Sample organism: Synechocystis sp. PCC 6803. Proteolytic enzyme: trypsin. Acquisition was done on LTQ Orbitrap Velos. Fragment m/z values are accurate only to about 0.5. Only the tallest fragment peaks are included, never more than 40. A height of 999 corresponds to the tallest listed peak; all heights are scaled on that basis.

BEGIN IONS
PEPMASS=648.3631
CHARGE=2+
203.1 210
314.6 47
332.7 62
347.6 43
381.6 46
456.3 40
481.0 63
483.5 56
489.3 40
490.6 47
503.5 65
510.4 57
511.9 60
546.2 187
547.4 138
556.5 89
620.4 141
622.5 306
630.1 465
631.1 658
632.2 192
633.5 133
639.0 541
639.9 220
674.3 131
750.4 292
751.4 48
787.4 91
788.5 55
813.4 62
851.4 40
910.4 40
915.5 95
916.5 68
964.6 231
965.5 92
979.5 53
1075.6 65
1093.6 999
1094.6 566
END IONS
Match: AIPVQLQTLEPS (prob. 99%)
Theoretical neutral mass: 1294.7133 Da
Precursor error: -1.2 ppm
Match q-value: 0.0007
Protein's organism: Synechocystis sp.
Fragment ions:
* 203.1 = y2
* 546.2 = y5
* 622.5 = b6
* 639.0 = parent-H2O++
* 674.3 = y6
* 750.4 = b7
* 751.4 = b7 M+1
* 787.4 = y7
* 788.5 = y7 M+1
* 851.4 = b8
* 915.5 = y8
* 916.5 = y8 M+1
* 964.6 = b9
* 965.5 = b9 M+1
* 1075.6 = b10-H2O
* 1093.6 = b10
* 1094.6 = b10 M+1